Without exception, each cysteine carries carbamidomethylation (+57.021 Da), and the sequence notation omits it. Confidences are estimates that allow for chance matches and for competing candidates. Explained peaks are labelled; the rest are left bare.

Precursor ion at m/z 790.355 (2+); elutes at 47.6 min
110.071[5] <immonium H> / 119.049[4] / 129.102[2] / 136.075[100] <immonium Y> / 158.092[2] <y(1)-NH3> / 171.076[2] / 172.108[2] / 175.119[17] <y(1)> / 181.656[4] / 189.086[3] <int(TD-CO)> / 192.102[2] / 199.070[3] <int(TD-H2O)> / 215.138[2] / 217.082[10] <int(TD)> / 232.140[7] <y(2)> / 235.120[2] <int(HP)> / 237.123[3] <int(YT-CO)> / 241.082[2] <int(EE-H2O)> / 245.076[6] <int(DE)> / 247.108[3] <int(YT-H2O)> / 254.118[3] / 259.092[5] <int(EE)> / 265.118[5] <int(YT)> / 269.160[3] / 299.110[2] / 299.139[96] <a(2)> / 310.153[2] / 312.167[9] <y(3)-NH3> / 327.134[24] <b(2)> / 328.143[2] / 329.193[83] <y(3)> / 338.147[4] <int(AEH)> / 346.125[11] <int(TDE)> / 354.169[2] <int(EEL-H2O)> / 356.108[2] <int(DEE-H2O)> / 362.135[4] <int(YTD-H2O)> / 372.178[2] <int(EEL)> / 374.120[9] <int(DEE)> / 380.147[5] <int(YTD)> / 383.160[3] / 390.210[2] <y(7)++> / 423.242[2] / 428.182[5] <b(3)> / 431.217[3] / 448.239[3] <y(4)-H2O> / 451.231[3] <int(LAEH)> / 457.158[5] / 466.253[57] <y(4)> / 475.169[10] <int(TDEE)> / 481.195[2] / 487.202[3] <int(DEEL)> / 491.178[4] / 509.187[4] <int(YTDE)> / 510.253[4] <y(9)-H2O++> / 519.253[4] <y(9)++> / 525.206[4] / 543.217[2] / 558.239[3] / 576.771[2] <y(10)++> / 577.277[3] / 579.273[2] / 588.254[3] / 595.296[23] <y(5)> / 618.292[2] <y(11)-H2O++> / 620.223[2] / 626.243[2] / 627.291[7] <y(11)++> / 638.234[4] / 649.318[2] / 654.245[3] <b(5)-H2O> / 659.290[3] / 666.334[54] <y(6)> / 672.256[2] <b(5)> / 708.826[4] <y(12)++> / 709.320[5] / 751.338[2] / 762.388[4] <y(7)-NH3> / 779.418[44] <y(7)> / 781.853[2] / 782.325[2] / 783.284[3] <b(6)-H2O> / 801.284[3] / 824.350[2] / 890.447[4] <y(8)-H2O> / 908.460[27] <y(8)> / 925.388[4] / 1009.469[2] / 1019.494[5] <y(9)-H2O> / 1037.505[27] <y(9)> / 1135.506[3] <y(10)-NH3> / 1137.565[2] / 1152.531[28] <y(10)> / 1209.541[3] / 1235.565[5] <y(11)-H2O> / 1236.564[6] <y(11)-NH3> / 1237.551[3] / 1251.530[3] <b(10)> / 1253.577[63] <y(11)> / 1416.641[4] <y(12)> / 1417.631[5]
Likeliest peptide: YYTDEELAEHPGR
Probability: 99%
Mods: none
Monoisotopic mass: 1578.6951 Da
Backbone bonds with an ion: 12 of 12
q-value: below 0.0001
From protein: Probable succinate dehydrogenase [iron-sulfur subunit] (Succinic dehydrogenase) (Rv0248c, O53670)
Position in protein: 632-644
Order not shown by the fragments: none

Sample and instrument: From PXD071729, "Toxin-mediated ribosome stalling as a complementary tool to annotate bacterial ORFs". Sampled organism(s): Mycobacterium tuberculosis H37Rv. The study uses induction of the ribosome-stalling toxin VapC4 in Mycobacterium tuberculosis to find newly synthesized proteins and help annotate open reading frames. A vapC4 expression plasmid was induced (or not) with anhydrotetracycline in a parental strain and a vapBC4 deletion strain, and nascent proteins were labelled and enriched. Digestion was done with trypsin. Acquisition was done on Orbitrap Eclipse.